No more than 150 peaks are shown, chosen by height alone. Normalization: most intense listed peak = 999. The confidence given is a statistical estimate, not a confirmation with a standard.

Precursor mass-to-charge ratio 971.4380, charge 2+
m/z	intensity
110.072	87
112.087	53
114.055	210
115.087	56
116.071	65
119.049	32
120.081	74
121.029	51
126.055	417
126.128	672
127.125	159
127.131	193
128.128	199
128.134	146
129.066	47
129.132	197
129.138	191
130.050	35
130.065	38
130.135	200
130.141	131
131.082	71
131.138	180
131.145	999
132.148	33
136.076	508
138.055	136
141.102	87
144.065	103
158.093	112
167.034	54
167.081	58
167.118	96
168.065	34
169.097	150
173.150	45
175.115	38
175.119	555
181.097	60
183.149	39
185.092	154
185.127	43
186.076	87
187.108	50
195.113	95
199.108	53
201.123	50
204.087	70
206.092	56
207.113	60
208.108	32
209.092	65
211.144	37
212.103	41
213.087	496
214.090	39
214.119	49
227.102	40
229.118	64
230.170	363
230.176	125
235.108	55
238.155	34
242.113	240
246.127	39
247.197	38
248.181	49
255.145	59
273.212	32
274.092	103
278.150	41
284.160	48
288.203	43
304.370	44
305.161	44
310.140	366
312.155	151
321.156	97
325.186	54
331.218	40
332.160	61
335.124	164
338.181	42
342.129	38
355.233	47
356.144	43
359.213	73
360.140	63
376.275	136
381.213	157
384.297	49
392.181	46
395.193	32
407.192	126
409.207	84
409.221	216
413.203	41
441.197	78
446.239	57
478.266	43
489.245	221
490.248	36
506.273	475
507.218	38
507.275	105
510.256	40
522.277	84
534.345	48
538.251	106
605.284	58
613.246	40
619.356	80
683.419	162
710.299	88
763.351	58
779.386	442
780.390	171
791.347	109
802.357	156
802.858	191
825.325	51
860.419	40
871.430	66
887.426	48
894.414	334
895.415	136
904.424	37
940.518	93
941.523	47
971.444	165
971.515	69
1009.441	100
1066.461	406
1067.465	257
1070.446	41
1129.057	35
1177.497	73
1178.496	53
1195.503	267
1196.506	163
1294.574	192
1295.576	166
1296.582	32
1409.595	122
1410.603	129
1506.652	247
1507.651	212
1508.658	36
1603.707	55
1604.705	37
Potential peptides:
1. [Acetyl]-AQPPPDVEGDDC[Carbamidomethyl]LPAYR - 0.99
Modified residues: acetylation on the N-terminus and carbamidomethylation on C12 | Elemental formula: C83H124N22O30S | Monoisotopic mass: 1940.8574 Da | Bond coverage: 16 of 16 | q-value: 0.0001 | Protein match: Peroxisomal 2,4-dienoyl-CoA reductase [(3E)-enoyl-CoA-producing] (DECR2, Q9NUI1) | Residues: 2-18 | Taxon: Homo sapiens | Precursor neutral mass: 1940.861 Da
Annotated peaks:
mz,ion
175.119,y1
338.181,y2
409.221,y3
506.273,y4
619.356,y5
779.386,y6
894.414,y7
1009.441,y8
1066.461,y9
1195.503,y10
1294.574,y11
1409.595,y12
1506.652,y13
1603.707,y14
802.357,y14++
114.055,b1
242.113,b2
158.093,y1-NH3
489.245,y4-NH3
1177.497,y10-H2O
321.156,b3-H2O
214.119,a2
141.102,int(PA-CO)
167.118,int(PP-CO)
169.097,int(PA)
183.149,int(LP-CO)
185.092,int(PD-CO)
195.113,int(PP)
201.123,int(VE-CO)
207.113,int(AY-CO)
211.144,int(LP)
213.087,int(PD)
229.118,int(VE)
235.108,int(AY)
310.140,int(PPD)
312.155,int(PDV)
332.160,int(PAY)
407.192,int(PPPD)
409.207,int(PPDV)
441.197,int(PDVE)
538.251,int(PPDVE)
613.246,int(PDVEGD)
112.087,imm. R-NH3
136.076,imm. Y
126.128,tag reporter
127.125,tag reporter
127.131,tag reporter
128.128,tag reporter
128.134,tag reporter
129.132,tag reporter
129.138,tag reporter
130.135,tag reporter
130.141,tag reporter
131.138,tag reporter
131.145,tag reporter
132.148,tag reporter M+1
214.090,int(PD) M+1
490.248,y4-NH3 M+1
507.275,y4 M+1
780.390,y6 M+1
802.858,y14++ M+1
895.415,y7 M+1
1067.465,y9 M+1
1178.496,y10-H2O M+1
1196.506,y10 M+1
1295.576,y11 M+1
1296.582,y11 M+2
1410.603,y12 M+1
1507.651,y13 M+1
1508.658,y13 M+2
1604.705,y14 M+1

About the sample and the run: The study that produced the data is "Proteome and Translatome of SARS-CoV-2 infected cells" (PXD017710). Sample species: Homo sapiens. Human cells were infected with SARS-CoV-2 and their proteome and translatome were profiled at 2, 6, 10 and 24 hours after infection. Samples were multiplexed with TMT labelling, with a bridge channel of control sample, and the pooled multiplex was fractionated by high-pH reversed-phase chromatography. The sample: run type: fraction series; material: cells; fraction: 1. Peptides were produced with trypsin as the protease. MS instrument: Q Exactive HF | fragmentation: HCD.